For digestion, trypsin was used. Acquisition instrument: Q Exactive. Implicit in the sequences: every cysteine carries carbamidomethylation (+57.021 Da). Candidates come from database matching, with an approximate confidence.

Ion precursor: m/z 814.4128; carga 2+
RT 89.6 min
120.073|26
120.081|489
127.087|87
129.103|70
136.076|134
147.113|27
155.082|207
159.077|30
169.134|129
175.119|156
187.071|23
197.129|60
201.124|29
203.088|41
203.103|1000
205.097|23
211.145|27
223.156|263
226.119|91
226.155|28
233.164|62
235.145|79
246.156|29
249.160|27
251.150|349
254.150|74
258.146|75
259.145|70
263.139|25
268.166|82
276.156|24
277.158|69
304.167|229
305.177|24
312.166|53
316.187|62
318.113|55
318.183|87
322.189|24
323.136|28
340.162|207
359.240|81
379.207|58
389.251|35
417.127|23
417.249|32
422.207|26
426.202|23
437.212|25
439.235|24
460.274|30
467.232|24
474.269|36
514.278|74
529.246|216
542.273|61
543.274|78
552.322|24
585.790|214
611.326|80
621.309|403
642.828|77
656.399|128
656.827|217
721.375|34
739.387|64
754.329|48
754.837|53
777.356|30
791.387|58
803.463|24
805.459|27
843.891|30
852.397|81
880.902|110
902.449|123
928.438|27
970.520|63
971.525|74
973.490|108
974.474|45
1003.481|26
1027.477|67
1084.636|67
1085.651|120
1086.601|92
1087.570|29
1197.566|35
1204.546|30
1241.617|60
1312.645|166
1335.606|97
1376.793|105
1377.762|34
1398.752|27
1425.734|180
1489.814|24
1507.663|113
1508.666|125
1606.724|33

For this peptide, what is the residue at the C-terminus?
Serine, written S.

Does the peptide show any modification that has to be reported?
Negative.

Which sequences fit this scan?
PGANPPWAHELAALPS [secure]

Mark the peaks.
203.10 -> y2; 621.31 -> b12²⁺; 656.83 -> b13²⁺; 529.25 -> b10²⁺; 585.79 -> b11²⁺; 155.08 -> b2; 340.16 -> b4; 1425.73 -> b14; 1312.65 -> b13; 226.12 -> b3; 127.09 -> a2; 316.19 -> y3; 1241.62 -> b12; 791.39 -> b8; 312.17 -> a4; 323.14 -> b4-NH3; 928.44 -> b9; 437.21 -> b5

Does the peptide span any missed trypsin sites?
No site was missed.

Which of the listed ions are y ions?
y2 and y3.

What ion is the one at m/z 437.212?
The identity of the m/z 437.212 peak is b5: the first 5 residues (PGANP), charge 1+.

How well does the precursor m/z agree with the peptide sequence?
Calc. m/z 814.4150, error -2.7 ppm.